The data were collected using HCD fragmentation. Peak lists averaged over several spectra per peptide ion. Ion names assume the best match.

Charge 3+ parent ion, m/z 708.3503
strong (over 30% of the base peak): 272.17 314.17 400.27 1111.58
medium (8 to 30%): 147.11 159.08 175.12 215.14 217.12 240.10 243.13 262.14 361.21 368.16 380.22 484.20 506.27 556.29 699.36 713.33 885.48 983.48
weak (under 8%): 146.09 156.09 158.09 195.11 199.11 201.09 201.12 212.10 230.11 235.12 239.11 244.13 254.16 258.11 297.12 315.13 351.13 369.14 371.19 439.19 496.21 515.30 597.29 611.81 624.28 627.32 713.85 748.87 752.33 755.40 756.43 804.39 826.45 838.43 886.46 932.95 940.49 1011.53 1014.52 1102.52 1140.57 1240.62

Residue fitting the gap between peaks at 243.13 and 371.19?
The difference is 128.06, which corresponds to glutamine (Q), residue mass 128.06.

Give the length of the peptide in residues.
Peptide length = 18 residues.

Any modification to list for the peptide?
The answer is no.

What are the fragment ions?
147.11 [y1 +K] | 400.27 [y3 +PR] | 515.30 [y4 +D] | 756.43 [y6 +QI] | 885.48 [y7 +E] | 1014.52 [y8 +E] | 1111.58 [y9 +P] | 556.29 [y9++] | 1240.62 [y10 +E] | 748.87 [y13++ +ANA] | 243.13 [b2 +LE] | 371.19 [b3 +Q] | 627.32 [b5 +QQ] | 611.81 [y10-H2O++] | 804.39 [y14-NH3++] | 215.14 [a2] | 297.12 [int(NAE-H2O)] | 315.13 [int(NAE)] | 484.20 [int(PEEQ)] | 597.29 [int(PEEQI)]

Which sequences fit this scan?
LEQQQANAEPEEQIDPRK (confident)